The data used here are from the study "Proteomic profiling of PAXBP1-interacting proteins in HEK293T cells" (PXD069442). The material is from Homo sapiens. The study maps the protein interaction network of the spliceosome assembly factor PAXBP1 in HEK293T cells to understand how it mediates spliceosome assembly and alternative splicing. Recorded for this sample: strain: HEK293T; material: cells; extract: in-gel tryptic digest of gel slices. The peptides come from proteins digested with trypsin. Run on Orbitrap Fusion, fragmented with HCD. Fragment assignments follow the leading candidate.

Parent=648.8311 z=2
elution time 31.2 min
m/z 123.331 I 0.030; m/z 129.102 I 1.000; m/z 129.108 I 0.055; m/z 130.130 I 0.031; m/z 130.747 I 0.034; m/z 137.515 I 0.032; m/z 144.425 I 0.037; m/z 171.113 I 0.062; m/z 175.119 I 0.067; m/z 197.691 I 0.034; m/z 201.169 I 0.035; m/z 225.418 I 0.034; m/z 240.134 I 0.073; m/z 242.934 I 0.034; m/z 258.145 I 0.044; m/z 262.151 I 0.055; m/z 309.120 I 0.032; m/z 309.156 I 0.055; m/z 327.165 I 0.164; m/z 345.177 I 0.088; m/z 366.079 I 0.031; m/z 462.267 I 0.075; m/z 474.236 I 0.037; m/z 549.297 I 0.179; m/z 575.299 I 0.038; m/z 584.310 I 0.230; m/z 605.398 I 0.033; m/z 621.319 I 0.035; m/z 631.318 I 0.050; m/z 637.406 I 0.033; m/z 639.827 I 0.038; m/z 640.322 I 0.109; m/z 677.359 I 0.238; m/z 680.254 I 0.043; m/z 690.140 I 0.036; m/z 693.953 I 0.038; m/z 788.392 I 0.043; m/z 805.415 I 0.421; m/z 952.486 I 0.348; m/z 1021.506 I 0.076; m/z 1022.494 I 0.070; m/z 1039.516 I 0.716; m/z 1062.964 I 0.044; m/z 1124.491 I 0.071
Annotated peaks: 175.12 [y1], 240.13 [b2-H2O], 258.15 [b2], 262.15 [y2], 327.17 [b3-H2O], 345.18 [b3], 462.27 [y4], 474.24 [b4-H2O], 549.30 [y5], 575.30 [y10-H2O++], 584.31 [y10++], 639.83 [parent-H2O++], 640.32 [parent-NH3++], 677.36 [y6], 788.39 [y7-NH3], 805.42 [y7], 952.49 [y8], 1021.51 [y9-H2O], 1022.49 [y9-NH3], 1039.52 [y9]
Top hit: (ac)-SKSFQQSSLSR, 0.99
Modified residues: acetylation on the N-terminus | Chemical formula: C54H89N17O20 | Theoretical neutral mass: 1295.6470 Da | Error: +0.5 ppm | Intensity explained: 62% | Cleavages seen: 9 of 10 | From protein: Matrin-3 (MATR3, P43243) | Position in protein: 2-12 | Taxon: Homo sapiens